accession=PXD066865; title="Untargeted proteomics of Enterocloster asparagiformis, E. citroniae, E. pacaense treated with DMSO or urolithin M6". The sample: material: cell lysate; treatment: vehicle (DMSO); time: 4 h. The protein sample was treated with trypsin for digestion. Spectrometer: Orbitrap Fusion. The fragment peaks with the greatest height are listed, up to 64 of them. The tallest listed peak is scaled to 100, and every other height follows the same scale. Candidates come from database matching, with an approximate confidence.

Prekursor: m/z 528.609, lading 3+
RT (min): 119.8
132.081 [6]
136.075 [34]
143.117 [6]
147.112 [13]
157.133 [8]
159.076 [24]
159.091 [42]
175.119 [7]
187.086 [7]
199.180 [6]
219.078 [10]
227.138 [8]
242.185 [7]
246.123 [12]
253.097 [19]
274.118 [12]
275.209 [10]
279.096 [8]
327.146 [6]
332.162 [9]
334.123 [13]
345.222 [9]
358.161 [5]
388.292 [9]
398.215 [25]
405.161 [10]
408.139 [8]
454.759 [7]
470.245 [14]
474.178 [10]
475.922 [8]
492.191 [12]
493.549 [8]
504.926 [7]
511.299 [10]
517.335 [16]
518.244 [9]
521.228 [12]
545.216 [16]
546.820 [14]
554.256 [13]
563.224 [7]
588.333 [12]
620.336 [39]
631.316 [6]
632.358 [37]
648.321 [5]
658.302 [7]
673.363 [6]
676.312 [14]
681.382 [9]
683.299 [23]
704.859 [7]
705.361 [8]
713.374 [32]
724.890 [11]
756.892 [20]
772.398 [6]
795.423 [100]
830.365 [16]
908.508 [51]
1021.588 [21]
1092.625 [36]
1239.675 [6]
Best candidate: ASWM(+15.99)ALIYDELKK
Posterior probability: 0.99
Competing matches: none close
Chemical formula: C73H114N16O21S | Theoretical neutral mass: 1582.8065 Da | Share of listed intensity explained: 81% | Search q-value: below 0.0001 | Precursor neutral mass: 1582.805 Da
Assigned peaks: y6+ 795.42; y7+ 908.51; imm(W) 159.09; y10++ 620.34; y5+ 632.36; y9+ 1092.63; imm(Y) 136.08; y11++ 713.37; y6++ 398.22; b2+ 159.08; y8+ 1021.59; y12++ 756.89; y4+ 517.34; b5-H2O+ 545.22; b6+ 676.31; y9++ 546.82; y1+ 147.11; internal WM(+15.99) 334.12; internal SW-CO 246.12; b4+ 492.19; internal SW 274.12; y10-CH4SO++ 588.33; y12-CH4SO++ 724.89; internal WM(+15.99)A 405.16; internal M(+15.99)A 219.08; y2+ 275.21; y8++ 511.30; b4-H2O+ 474.18; internal M(+15.99)AL 332.16; internal WM(+15.99)AL 518.24; y3+ 388.29; y11+++ 475.92; internal YD 279.10; y11-NH3++ isotope 705.36; internal YDE 408.14; internal LK 242.19; y12+++ 504.93; b5+ 563.22; y11-NH3++ 704.86; y7++ 454.76; b6-H2O+ 658.30; b3-H2O+ 327.15; y10+ 1239.68; a6+ 648.32; internal DEL 358.16